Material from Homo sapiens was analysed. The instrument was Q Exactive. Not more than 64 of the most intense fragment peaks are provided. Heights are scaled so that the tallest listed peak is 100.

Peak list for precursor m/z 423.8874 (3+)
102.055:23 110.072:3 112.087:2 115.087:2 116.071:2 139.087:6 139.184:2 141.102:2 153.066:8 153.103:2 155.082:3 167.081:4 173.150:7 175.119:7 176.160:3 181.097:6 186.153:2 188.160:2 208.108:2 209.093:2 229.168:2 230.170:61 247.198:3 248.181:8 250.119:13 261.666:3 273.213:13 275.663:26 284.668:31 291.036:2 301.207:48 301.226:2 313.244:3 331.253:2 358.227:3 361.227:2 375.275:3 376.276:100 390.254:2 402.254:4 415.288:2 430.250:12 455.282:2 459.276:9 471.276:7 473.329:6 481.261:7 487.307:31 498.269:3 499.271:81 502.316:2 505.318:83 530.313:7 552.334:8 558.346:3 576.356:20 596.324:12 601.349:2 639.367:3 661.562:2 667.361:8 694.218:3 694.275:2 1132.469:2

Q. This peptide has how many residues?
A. The peptide is 7 residues long.

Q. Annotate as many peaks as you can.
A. 102.06: immonium E, 230.17: intact tag, 273.21: a_1, 301.21: b_1, 376.28: y_1, 402.25: a_2, 430.25: b_2, 487.31: y_2-H2O, 499.27: b_3-H3PO4, 505.32: y_2, 558.35: y_3-H2O, 576.36: y_3, 596.32: b_4-H3PO4, 667.36: b_5-H3PO4

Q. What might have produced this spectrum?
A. [TMT6plex]-AES[Phospho]PAEK[TMT6plex]
Confidence: 99%

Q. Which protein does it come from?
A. Apoptotic chromatin condensation inducer in the nucleus (ACIN1, Q9UKV3), residues 488 to 494.

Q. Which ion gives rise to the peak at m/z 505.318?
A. The peak at m/z 505.318 is the ion y_2, which here means the last 2 residues (EK), charge 1+.

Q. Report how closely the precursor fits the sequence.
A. By calculation the m/z is 423.8879, which means an error of -1.2 ppm.